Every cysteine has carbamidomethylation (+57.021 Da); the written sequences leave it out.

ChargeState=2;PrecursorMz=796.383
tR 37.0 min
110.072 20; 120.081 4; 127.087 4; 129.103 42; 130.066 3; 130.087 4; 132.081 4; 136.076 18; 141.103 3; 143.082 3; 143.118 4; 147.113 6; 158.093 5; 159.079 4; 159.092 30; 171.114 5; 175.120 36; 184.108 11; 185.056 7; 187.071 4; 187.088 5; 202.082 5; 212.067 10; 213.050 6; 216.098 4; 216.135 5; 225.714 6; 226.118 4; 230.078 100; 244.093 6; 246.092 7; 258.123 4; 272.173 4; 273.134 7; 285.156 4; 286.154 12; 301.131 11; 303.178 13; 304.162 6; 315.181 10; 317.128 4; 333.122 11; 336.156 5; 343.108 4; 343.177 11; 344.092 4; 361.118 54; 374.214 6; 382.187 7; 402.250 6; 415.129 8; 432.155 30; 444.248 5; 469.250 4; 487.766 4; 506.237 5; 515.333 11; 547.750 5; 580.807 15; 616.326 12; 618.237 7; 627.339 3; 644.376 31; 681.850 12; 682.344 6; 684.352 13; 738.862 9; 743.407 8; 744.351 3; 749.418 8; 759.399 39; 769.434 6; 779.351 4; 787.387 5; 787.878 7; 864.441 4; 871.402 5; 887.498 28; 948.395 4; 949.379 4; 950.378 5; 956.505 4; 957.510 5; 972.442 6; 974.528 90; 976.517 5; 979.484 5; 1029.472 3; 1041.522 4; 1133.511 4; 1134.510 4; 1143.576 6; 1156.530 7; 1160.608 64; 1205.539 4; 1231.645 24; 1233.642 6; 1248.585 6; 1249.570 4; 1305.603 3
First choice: DNMAWSKDELVQR (prob. 99%)
Formula: C67H106N20O23S
Share of listed intensity explained: 66%
Cleavages seen: 12 of 12
Measured neutral mass: 1590.751 Da
Residues whose order the peaks leave open: none
Peak assignments:
  175.120 y1
  303.178 y2
  402.250 y3
  515.333 y4
  644.376 y5
  759.399 y6
  887.498 y7
  444.248 y7++
  974.528 y8
  487.766 y8++
  1160.608 y9
  580.807 y9++
  1231.645 y10
  616.326 y10++
  681.850 y11++
  738.862 y12++
  230.078 b2
  361.118 b3
  432.155 b4
  618.237 b5
  948.395 b8
  158.093 y1-NH3
  286.154 y2-NH3
  627.339 y5-NH3
  956.505 y8-H2O
  957.510 y8-NH3
  1143.576 y9-NH3
  212.067 b2-H2O
  213.050 b2-NH3
  343.108 b3-H2O
  344.092 b3-NH3
  415.129 b4-NH3
  202.082 a2
  333.122 a3
  787.387 prec-H2O++
  787.878 prec-NH3++
  216.135 int. SK
  246.092 int. NM
  258.123 int. AW
  317.128 int. NMA
  159.092 immonium W

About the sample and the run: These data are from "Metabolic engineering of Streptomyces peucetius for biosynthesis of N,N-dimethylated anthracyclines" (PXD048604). The specimen is from Streptomyces peucetius subsp. caesius. Digest: trypsin. Instrument = Q Exactive HF; fragmentation = HCD.